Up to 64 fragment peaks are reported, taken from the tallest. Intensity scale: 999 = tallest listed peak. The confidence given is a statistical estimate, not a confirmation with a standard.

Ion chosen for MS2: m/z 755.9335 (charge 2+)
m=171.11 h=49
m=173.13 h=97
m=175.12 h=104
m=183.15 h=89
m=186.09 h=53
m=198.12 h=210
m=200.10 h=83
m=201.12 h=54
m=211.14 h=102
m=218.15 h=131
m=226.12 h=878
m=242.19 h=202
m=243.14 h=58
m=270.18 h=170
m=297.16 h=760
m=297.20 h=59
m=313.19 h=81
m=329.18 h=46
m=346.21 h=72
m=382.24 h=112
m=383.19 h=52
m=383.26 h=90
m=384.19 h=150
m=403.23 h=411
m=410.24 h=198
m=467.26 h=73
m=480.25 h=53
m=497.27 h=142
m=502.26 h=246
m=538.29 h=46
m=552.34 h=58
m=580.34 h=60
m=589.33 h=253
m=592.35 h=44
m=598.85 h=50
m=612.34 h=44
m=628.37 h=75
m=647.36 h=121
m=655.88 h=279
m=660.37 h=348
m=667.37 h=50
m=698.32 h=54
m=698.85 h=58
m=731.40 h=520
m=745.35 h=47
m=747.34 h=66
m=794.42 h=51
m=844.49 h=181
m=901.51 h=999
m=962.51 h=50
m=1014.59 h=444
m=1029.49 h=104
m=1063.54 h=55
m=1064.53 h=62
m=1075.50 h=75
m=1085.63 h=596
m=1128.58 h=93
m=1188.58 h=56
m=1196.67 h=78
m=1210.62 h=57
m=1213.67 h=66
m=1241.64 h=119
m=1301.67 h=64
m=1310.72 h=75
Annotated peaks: 218.15 -> y2 +AK; 346.21 -> y3 +Q; 403.23 -> y4 +G; 589.33 -> y6 +SV; 660.37 -> y7 +A; 731.40 -> y8 +A; 844.49 -> y9 +L; 901.51 -> y10 +G; 1014.59 -> y11 +L; 1085.63 -> y12 +A; 655.88 -> y14^2 +PQ; 201.12 -> b2 +LS; 497.27 -> b5 +PQA; 667.37 -> b7 +LG; 329.18 -> y3-NH3; 1196.67 -> y13-NH3; 647.36 -> y14-NH3^2; 173.13 -> a2; 270.18 -> a3; 171.11 -> int(LG); 186.09 -> int(GQ); 198.12 -> int(PQ-CO); 200.10 -> int(QA); 226.12 -> int(PQ); 297.16 -> int(PQA); 313.19 -> int(QAL); 384.19 -> int(SPQA); 410.24 -> int(PQAL); 467.26 -> int(PQALG); 580.34 -> int(PQALGL)
Peptide call: LSPQALGLAASVGQAK (almost certain)
Molecular formula: C66H115N19O21; Precursor error: +0.6 ppm; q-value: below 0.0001; Protein match: Molybdopterin molybdenumtransferase (moeA, Q1LLY3); Location: 159-174; Species: Cupriavidus metallidurans

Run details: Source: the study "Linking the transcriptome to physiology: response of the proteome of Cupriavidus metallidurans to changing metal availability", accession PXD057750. The sample was prepared from Cupriavidus metallidurans CH34. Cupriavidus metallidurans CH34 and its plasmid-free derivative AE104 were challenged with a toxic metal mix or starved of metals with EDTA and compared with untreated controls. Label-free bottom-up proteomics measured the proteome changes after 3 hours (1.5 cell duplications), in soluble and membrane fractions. Conditions of this sample: medium: Tris-buffered mineral salt medium with sodium gluconate. Digested with trypsin. MS2 spectra: HCD, acquired on Orbitrap Exploris 480.